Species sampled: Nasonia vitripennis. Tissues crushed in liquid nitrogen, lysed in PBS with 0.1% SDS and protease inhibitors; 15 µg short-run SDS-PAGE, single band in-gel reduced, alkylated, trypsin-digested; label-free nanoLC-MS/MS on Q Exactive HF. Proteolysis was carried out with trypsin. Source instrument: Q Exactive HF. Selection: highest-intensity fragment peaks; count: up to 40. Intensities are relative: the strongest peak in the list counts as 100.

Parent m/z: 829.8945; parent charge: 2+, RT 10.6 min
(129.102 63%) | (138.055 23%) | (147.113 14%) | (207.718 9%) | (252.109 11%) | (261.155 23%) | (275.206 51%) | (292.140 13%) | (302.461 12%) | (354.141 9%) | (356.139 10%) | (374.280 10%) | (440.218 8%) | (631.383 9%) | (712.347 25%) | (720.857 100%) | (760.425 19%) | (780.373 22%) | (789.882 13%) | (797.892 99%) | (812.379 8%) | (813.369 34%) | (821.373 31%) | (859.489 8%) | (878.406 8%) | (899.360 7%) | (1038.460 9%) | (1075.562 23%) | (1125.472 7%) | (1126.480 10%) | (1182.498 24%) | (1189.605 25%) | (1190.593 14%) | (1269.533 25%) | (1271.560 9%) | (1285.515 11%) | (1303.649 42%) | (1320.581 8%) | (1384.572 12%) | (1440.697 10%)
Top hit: AM[Oxidation]HNNSEVEEQVKK
Assignment confidence: high
Modified residues: oxidation on M2; Theoretical neutral mass: 1657.7730 Da; Cleavages seen: 10 of 13; Protein match: Leucine-rich PPR motif-containing protein, mitochondrial (A0A7M7LV84); Species: Nasonia vitripennis
Fragment matches: y12²⁺ = 720.857 | precursor-CH4SO²⁺ = 797.892 | y1-H2O = 129.102 | y2 = 275.206 | y11 = 1303.649 | precursor-NH3²⁺ = 821.373 | y12-NH3²⁺ = 712.347 | y10 = 1189.605 | y9 = 1075.562 | y6 = 760.425 | y1 = 147.113 | b3-CH4SO = 292.140 | b12 = 1384.572 | b11 = 1285.515 | internal-HN = 252.109 | y12 = 1440.697 | b3 = 356.139 | y3 = 374.280 | y5 = 631.383 | y7 = 859.489 | b12-CH4SO = 1320.581 | b8 = 899.360